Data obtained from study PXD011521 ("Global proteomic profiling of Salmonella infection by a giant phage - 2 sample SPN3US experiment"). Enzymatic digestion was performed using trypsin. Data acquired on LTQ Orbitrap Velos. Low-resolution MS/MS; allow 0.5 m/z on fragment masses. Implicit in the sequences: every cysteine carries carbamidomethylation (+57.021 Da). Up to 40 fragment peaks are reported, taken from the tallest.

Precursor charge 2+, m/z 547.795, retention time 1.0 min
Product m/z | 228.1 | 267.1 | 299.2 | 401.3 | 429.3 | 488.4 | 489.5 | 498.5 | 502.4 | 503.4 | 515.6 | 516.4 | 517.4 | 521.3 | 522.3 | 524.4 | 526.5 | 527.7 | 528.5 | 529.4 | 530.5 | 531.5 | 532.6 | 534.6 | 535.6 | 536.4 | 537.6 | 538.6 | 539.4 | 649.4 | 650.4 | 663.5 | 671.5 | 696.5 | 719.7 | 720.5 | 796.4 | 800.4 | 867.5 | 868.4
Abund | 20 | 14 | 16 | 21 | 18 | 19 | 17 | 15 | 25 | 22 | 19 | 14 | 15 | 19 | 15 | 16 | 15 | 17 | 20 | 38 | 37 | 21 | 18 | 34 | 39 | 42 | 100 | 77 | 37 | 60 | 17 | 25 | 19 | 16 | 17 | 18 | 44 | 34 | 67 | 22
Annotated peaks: 536.4 = y4, 649.4 = y5, 796.4 = y6, 867.5 = y7, 228.1 = b2, 299.2 = b3, 429.3 = b4-NH3, 650.4 = y5+i, 868.4 = y7+i
Ranked matches:
#1 INAFLELM[Oxidation]K (prob. 99%)
Elemental formula: C50H83N11O14S; Calculated mass: 1093.5842 Da; Bonds covered: 4 of 8; Measured neutral mass: 1093.575 Da; Order not shown by the fragments: I1-N2, E6-K9